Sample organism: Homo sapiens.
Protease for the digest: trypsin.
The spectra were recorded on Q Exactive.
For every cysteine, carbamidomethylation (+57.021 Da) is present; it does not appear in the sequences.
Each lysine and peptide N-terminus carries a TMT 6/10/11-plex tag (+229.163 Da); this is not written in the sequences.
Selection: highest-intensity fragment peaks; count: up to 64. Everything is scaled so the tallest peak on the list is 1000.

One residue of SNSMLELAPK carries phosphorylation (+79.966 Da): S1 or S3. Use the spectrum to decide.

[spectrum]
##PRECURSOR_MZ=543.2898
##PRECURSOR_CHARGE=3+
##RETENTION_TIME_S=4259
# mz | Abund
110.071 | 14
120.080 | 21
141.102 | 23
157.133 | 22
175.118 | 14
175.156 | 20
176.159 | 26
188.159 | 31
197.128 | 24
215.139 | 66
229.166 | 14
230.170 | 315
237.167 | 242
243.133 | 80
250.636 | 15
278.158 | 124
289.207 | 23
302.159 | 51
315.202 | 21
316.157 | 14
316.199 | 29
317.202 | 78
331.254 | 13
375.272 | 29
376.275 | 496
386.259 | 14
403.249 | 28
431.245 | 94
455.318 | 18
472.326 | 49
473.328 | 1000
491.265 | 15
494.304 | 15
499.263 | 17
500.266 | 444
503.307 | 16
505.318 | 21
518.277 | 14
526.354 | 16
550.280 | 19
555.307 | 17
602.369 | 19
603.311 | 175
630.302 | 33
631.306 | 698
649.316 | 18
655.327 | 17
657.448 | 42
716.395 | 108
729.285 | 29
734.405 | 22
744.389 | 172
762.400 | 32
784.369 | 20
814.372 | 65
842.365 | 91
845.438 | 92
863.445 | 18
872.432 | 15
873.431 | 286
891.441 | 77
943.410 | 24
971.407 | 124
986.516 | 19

The location is S3: SNS(ph)MLELAPK. The modification must be on S3, not on S1, to fit b1 at 317.202 and b2 at 431.245.

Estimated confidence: 99%
Matched peaks: LE-CO internal at 215.14, whole tag at 230.17, y2 2+ at 237.17, LE internal at 243.13, a1 at 289.21, b1 at 317.20, y1 at 376.28, a2 at 403.25, b2 at 431.25, y2-H2O at 455.32, y2 at 473.33, b3-H3PO4 at 500.27, y3-H2O at 526.35, b4-H3PO4 at 631.31, y4 at 657.45, b4 at 729.29, b5-H3PO4 at 744.39, a5 at 814.37, b5 at 842.37, b6-H3PO4 at 873.43, a6 at 943.41, b6 at 971.41, b7-H3PO4 at 986.52